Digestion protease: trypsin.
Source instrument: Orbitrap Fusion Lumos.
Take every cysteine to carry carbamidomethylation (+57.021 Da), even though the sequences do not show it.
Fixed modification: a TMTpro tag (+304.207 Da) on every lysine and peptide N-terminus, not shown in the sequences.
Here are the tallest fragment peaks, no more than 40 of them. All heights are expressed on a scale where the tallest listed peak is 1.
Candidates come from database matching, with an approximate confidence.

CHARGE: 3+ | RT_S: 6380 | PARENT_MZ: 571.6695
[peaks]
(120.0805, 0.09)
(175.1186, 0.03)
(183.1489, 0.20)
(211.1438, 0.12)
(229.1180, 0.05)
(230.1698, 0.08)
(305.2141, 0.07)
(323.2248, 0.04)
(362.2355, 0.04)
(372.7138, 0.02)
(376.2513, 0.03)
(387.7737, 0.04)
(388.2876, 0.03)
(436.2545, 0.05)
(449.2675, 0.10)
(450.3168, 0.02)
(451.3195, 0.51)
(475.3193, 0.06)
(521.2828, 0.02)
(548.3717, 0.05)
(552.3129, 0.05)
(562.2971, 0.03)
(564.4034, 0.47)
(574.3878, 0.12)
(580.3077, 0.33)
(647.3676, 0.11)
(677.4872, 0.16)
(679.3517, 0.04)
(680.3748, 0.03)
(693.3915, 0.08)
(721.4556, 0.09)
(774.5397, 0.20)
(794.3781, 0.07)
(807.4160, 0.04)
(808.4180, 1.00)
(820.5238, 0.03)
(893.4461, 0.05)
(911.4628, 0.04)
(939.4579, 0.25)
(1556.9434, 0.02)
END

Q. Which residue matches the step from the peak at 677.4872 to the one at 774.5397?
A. The difference is 97.0525, which corresponds to proline (P), residue mass 97.0528.

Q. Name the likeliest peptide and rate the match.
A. {"GSMIDMPLLK": "firm"}

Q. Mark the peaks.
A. y1 = 451.3195, y2 = 564.4034, y3 = 677.4872, y4 = 774.5397, y4 2+ = 387.7737, b1 = 362.2355, b2 = 449.2675, b3 = 580.3077, b4 = 693.3915, b5 = 808.4180, b6 = 939.4579, b3-H2O = 562.2971, a3 = 552.3129, a6 = 911.4628, int PL-CO = 183.1489, int PL = 211.1438, int ID = 229.1180, cleaved tag = 305.2141